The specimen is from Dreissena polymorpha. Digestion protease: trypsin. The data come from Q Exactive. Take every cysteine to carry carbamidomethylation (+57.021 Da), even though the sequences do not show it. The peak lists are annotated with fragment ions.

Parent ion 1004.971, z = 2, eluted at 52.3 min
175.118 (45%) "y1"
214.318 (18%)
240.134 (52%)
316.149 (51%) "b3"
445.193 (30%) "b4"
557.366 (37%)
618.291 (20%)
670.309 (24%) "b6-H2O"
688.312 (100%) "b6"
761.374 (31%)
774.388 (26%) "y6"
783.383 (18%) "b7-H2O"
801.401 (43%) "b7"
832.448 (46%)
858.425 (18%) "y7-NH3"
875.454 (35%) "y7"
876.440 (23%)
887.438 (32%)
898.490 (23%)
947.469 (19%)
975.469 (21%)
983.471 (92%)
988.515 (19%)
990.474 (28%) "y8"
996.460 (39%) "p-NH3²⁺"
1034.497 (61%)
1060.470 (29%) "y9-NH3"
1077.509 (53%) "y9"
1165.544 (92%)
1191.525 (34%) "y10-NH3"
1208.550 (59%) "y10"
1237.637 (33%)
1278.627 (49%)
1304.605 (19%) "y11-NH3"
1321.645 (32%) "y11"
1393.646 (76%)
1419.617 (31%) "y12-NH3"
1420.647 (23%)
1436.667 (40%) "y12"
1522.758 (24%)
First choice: SDIEKDIMSDTSGHFK[+43.0058]R
Est. probability: 90%
Runners-up: none
Modifications: carbamylation on K16
Formula: C83H133N25O31S
Theoretical neutral mass: 2007.9320 Da
Bonds covered: 10 of 16
Source protein: Annexin (DPMN_055249, A0A9D4HQH4)
Location: 135-151
Organism: Dreissena polymorpha